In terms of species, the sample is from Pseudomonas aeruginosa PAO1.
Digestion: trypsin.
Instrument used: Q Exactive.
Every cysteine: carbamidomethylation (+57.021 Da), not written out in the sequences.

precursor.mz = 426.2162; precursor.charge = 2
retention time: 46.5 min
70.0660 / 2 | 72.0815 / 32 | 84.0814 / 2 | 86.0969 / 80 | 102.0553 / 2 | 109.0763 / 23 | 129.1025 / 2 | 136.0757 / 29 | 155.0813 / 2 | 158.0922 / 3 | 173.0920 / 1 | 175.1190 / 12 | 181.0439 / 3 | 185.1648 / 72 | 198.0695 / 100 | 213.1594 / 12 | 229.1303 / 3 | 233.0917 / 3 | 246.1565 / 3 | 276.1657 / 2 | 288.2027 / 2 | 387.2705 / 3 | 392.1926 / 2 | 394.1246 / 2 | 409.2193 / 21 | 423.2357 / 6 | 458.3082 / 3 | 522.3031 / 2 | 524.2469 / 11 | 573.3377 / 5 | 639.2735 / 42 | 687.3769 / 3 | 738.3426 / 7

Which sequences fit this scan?
LVDDYAR
Estimated confidence: firm

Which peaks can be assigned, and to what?
175.1190 -> y1, 246.1565 -> y2, 409.2193 -> y3, 524.2469 -> y4, 639.2735 -> y5, 738.3426 -> y6, 213.1594 -> b2, 158.0922 -> y1-NH3, 229.1303 -> y2-NH3, 392.1926 -> y3-NH3, 185.1648 -> a2, 394.1246 -> int. DDY, 72.0815 -> imm V, 86.0969 -> imm L/I, 136.0757 -> imm Y

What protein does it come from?
Probable non-ribosomal peptide synthetase (PA2402, Q9I179), residues 1501 to 1507.

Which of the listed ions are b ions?
b2.

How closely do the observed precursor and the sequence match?
Calculated m/z 426.2165 implies an error of -0.7 ppm.

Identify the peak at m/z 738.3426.
The m/z 738.3426 peak is y6, meaning the last 6 residues (VDDYAR), charge 1+.